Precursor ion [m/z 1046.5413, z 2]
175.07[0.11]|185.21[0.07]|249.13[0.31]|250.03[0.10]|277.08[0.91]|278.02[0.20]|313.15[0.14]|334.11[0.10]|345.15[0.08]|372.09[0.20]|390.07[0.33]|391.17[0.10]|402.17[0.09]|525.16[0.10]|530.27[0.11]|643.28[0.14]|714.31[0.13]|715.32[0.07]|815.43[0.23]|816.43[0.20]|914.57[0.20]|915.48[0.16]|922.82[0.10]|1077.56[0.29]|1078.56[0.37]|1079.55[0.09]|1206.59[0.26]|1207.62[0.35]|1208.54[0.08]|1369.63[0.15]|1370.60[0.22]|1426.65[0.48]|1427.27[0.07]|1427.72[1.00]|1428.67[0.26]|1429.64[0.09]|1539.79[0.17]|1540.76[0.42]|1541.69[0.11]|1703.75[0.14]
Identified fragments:
| m/z | ion |
|---|---|
| 175.07 | y1 |
| 402.17 | y3 |
| 530.27 | y4 |
| 643.28 | y5 |
| 714.31 | y6 |
| 815.43 | y7 |
| 914.57 | y8 |
| 1077.56 | y9 |
| 1206.59 | y10 |
| 1369.63 | y11 |
| 1426.65 | y12 |
| 1539.79 | y13 |
| 277.08 | b2 |
| 390.07 | b3 |
| 372.09 | b3-H2O |
| 249.13 | a2 |
| 525.16 | a4 |
| 391.17 | b3 isotope |
| 715.32 | y6 isotope |
Assignment: FELYLGYEYVTALQNLR - very high, 99%
Explained intensity: 50%
Bonds covered: 14 of 16
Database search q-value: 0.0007
Precursor neutral mass: 2091.068 Da
Residues the ladder does not order: F1-E2, N15-L16

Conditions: The protease used was trypsin. Fragmentation = HCD. Expect fragment mass errors of up to 0.5 m/z.